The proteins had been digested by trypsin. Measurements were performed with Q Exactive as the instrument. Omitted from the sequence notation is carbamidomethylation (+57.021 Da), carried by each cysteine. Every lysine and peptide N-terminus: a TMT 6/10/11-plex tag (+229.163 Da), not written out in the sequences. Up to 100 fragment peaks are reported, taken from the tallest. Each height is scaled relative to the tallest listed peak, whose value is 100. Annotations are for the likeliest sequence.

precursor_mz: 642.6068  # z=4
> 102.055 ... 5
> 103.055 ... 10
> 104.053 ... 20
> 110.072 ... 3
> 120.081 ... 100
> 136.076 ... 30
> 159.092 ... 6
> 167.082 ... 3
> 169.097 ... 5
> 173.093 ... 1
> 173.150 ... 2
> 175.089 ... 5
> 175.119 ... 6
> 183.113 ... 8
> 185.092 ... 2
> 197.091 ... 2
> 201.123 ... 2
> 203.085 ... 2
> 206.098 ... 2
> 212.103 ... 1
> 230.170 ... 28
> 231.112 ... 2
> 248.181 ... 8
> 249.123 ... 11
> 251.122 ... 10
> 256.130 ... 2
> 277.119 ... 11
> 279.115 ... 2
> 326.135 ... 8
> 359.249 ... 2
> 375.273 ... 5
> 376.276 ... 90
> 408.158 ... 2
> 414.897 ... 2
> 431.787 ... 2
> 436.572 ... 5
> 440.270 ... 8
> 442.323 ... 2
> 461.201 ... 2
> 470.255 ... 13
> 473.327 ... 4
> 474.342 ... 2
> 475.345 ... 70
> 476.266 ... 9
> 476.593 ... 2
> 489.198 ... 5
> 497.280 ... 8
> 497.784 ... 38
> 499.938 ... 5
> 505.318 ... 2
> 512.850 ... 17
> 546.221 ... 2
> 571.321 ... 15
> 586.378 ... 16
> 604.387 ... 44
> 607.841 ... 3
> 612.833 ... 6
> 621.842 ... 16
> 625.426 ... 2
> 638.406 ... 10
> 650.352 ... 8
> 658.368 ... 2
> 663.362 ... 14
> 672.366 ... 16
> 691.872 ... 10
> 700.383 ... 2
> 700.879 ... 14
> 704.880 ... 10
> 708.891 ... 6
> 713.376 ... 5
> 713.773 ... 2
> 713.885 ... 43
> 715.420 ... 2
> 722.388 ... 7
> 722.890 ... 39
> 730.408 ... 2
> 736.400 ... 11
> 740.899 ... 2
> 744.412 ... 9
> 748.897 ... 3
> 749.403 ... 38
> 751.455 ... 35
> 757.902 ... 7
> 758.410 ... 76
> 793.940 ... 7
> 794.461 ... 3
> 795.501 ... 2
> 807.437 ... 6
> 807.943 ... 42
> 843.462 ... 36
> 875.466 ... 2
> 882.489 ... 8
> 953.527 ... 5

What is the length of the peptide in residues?
Number of residues: 16.

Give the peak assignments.
376.276 [y1] | 475.345 [y2] | 604.387 [y3] | 751.455 [y4] | 882.489 [y5] | 953.527 [y6] | 440.270 [b3++] | 497.784 [b4++] | 571.321 [b5++] | 621.842 [b6++] | 672.366 [b7++] | 722.890 [b8++] | 758.410 [b9++] | 807.943 [b10++] | 843.462 [b11++] | 359.249 [y1-NH3] | 586.378 [y3-H2O] | 612.833 [b6-H2O++] | 749.403 [b9-H2O++] | 173.093 [TA internal] | 175.089 [AM-CO internal] | 203.085 [AM internal] | 231.112 [FT-H2O internal] | 249.123 [FT internal] | 251.122 [MF-CO internal] | 277.119 [FE internal] | 279.115 [MF internal] | 408.158 [MFE internal] | 102.055 [imm. E] | 104.053 [imm. M] | 120.081 [imm. F] | 136.076 [imm. Y] | 230.170 [whole tag]

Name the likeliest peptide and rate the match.
* YKEDFTTTAVAMFEVK 99%

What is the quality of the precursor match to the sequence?
A theoretical m/z of 642.6063 puts the error at +0.8 ppm.

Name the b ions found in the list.
b3, b4, b5, b6, b7, b8, b9, b10 and b11.